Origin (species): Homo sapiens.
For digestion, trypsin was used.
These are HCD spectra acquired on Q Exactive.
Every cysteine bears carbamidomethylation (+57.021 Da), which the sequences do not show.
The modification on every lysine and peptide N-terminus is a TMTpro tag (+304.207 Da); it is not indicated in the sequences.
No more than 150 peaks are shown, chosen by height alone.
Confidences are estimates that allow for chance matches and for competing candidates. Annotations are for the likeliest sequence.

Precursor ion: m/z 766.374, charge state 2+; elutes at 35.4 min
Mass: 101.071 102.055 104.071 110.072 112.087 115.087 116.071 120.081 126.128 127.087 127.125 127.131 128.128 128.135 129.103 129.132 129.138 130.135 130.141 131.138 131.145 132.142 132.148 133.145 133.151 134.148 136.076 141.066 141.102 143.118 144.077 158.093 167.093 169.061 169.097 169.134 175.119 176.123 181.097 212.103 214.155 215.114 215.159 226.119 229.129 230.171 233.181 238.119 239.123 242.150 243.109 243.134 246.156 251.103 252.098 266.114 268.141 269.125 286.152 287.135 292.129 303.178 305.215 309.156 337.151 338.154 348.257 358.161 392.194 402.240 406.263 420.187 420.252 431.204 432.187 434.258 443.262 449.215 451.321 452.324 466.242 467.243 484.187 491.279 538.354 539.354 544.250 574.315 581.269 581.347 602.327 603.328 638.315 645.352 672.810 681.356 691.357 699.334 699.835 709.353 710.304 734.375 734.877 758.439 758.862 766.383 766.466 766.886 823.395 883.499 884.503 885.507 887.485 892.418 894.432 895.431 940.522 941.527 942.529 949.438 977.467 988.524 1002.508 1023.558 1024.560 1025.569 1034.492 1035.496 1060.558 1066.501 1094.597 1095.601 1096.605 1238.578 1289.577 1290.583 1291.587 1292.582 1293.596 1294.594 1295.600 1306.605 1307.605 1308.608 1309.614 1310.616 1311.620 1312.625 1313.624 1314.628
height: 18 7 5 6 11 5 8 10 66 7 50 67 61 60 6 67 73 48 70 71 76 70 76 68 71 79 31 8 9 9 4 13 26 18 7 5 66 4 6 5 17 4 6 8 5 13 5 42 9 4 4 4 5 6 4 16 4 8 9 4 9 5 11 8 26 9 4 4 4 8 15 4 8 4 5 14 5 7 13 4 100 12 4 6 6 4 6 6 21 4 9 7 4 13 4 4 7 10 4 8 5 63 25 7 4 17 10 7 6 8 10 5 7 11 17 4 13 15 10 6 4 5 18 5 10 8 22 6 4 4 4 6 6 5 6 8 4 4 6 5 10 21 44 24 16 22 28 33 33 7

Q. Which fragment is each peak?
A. y1 +R = 175.12; y2 +Q = 303.18; y3 +Y = 466.24; y4 +D = 581.27; y6 +LE = 823.40; y7 +A = 894.43; b1 +E = 434.26; b2 +G = 491.28; b3 +M[Oxidation] = 638.32; b4 +A = 709.35; b7 +LED = 1066.50; y1-NH3 = 158.09; y2-NH3 = 286.15; y3-NH3 = 449.22; y8-CH4SO = 977.47; y9-CH4SO = 1034.49; b3-CH4SO = 574.32; b4-CH4SO = 645.35; b5-CH4SO = 758.44; b6-CH4SO = 887.49; b7-CH4SO = 1002.51; a1 = 406.26; a4 = 681.36; parent-CH4SO++ = 734.38; internal-LED = 358.16; immonium Q = 101.07; immonium E = 102.06; immonium R-NH3 = 112.09; immonium Y = 136.08; intact tag = 305.22; reporter = 126.13; reporter = 127.13; reporter = 127.13; reporter = 128.13; reporter = 128.14; reporter = 129.13; reporter = 129.14; reporter = 130.14; reporter = 130.14; reporter = 131.14; reporter = 131.15; reporter = 132.14; reporter = 132.15; reporter = 133.15; reporter = 133.15; reporter = 134.15; y1 isotope = 176.12; y3 isotope = 467.24; parent-CH4SO++ isotope = 734.88; y7 isotope = 895.43; y9-CH4SO isotope = 1035.50

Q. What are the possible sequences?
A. EGM[Oxidation]ALEDYQR - near certain

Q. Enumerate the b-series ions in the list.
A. b1, b2, b3, b4 and b7.

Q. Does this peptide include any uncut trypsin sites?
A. Count: 0.